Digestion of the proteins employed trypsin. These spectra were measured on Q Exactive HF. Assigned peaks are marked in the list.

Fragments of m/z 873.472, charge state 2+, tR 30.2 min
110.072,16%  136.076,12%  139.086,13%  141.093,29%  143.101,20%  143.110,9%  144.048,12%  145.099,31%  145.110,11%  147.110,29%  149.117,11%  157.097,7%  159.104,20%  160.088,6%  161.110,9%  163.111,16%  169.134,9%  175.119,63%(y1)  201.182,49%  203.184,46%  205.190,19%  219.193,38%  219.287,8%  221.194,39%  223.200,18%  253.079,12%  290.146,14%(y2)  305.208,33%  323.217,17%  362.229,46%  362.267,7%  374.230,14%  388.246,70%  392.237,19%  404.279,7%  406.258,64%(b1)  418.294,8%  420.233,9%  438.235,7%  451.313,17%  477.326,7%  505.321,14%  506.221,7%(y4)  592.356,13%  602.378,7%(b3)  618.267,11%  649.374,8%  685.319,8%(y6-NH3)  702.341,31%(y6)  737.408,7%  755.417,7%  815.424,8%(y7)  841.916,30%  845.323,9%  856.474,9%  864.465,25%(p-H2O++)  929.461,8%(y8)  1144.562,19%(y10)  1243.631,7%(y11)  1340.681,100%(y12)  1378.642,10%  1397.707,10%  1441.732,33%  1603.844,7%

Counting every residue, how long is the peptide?
Its length is 13 residues.

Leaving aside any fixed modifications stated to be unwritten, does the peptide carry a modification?
Yes. The peptide carries the following: an iTRAQ 8-plex tag on the N-terminus.

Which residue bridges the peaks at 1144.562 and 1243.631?
The distance between the peaks is 99.069, which fits the residue mass of valine (V), 99.068.

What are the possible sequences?
[iTRAQ8plex]-TPVSQNLPVSEDR
Certainty: 99%